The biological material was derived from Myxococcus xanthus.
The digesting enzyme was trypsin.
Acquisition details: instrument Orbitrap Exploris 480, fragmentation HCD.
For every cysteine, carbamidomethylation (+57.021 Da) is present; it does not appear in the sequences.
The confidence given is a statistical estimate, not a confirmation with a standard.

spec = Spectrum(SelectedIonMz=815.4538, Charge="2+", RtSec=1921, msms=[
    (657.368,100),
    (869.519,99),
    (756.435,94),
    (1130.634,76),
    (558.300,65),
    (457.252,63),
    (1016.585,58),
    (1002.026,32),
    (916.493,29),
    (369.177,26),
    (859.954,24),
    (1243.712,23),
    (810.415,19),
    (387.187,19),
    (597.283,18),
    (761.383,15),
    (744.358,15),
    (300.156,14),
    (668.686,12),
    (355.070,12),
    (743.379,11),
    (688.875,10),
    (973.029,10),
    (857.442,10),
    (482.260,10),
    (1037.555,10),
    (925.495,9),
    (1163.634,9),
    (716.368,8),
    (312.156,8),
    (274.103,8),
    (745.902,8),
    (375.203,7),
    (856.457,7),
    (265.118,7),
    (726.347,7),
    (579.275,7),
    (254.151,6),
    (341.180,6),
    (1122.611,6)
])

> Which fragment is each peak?
457.252 -> y4 | 558.300 -> y5 | 657.368 -> y6 | 756.435 -> y7 | 869.519 -> y8 | 1016.585 -> y9 | 1130.634 -> y10 | 1243.712 -> y11 | 387.187 -> b4 | 761.383 -> b7 | 369.177 -> b4-H2O | 482.260 -> b5-H2O | 597.283 -> b6-NH3 | 743.379 -> b7-H2O | 744.358 -> b7-NH3 | 856.457 -> b8-H2O | 857.442 -> b8-NH3 | 274.103 -> DGT internal | 375.203 -> LNF internal

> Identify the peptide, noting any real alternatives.
LDGTLNFLVVTPQGR, confident, 99%

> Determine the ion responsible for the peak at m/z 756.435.
m/z: 756.435 | Ion: y7 | Description: the last 7 residues (VVTPQGR), charge 1+